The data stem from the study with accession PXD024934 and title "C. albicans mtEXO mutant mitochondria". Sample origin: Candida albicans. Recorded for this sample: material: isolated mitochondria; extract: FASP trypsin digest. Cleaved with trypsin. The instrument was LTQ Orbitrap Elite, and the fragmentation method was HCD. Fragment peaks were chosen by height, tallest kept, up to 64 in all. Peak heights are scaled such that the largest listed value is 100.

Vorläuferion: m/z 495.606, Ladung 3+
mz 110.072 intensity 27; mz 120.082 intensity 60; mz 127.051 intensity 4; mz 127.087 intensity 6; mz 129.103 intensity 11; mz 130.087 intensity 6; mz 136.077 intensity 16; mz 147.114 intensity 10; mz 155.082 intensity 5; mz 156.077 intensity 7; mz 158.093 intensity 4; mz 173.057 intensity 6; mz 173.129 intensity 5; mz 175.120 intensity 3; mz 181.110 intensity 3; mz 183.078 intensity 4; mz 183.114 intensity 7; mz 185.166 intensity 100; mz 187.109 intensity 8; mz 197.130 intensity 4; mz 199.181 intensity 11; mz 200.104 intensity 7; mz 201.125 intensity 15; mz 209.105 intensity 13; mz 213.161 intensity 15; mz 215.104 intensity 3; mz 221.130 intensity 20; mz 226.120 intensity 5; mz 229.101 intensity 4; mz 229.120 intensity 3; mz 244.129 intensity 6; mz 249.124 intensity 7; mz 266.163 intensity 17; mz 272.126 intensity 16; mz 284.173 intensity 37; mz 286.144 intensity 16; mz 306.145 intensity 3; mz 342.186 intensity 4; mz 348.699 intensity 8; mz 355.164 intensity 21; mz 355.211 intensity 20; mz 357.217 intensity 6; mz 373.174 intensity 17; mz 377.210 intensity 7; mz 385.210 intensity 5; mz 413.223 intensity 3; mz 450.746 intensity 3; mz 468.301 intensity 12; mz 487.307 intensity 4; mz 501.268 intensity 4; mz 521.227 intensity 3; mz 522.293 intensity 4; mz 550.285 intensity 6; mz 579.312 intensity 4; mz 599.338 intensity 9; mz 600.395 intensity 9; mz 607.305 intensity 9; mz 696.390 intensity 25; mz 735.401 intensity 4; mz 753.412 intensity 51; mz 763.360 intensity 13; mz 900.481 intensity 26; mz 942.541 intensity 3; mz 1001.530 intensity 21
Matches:
- VIGDVTFGPMLAHK - 99%
Elemental formula: C68H109N17O18S
Calculated mass: 1483.7857 Da
Intensity explained: 81%
Bond coverage: 11 of 13
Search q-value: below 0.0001
Protein match: Dihydrolipoyl dehydrogenase (LPD1, Q59RQ6)
Residues: 335-348
Species: Candida albicans
Neutral mass: 1483.796 Da
Matched peaks:
* 185.166 = a2
* 120.082 = imm(F)
* 753.412 = y7
* 284.173 = y2
* 110.072 = imm(H)
* 900.481 = y8
* 696.390 = y6
* 1001.530 = y9
* 355.211 = y3
* 221.130 = int. TF-CO
* 266.163 = y2-H2O
* 373.174 = int. GDVT
* 286.144 = int. IGD
* 272.126 = int. GDV
* 201.125 = int. VT
* 213.161 = b2
* 209.105 = int. AH
* 468.301 = y4
* 129.103 = y1-H2O
* 147.114 = y1
* 599.338 = y5
* 187.109 = int. DV-CO
* 348.699 = y6 2+
* 183.114 = int. VT-H2O
* 249.124 = int. TF
* 377.210 = y7 2+
* 127.087 = int. GP-CO
* 357.217 = a4
* 173.057 = int. GD
* 130.087 = y1-NH3
* 550.285 = int. PMLAH
* 173.129 = int. VT-CO
* 155.082 = int. GP
* 385.210 = b4
* 342.186 = int. PML
* 229.101 = int. PM
* 501.268 = y9 2+
* 450.746 = y8 2+
* 181.110 = int. AH-CO
* 306.145 = int. TFG
* 215.104 = int. DV
* 413.223 = int. PMLA